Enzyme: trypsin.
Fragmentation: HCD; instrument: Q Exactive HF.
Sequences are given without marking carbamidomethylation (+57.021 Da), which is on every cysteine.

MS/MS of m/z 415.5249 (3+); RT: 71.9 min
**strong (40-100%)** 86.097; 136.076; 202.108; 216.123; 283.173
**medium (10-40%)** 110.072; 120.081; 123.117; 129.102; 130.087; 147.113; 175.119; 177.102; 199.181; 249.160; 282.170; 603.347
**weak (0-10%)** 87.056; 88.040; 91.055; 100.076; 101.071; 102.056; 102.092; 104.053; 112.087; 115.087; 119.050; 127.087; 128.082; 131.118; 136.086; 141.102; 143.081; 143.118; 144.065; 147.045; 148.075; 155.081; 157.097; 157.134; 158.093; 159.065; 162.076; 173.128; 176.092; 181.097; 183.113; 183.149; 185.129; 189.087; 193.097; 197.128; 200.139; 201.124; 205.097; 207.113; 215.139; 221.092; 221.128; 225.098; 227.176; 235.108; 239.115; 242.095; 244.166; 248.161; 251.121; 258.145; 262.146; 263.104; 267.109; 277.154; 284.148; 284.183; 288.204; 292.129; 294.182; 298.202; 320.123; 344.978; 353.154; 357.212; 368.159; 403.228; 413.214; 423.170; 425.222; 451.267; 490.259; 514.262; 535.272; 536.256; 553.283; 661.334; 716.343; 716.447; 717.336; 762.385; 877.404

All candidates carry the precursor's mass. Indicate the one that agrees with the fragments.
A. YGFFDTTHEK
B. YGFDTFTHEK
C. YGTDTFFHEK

Answer: B
In terms of matched b and y ions, the counts are 7 for A, 9 for B and 4 for C.

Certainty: 0.99
Fragment assignments: [(136.076, "imm(Y)"), (120.081, "imm(F)"), (147.113, "y1"), (129.102, "y1-H2O"), (110.072, "imm(H)"), (130.087, "y1-NH3"), (413.214, "y3"), (514.262, "y4"), (877.404, "y7"), (258.145, "y2-H2O"), (661.334, "y5"), (762.385, "y6"), (207.113, "y3++"), (320.123, "int GFD"), (102.056, "imm(E)"), (193.097, "a2"), (368.159, "b3"), (88.040, "imm(D)"), (221.092, "b2")]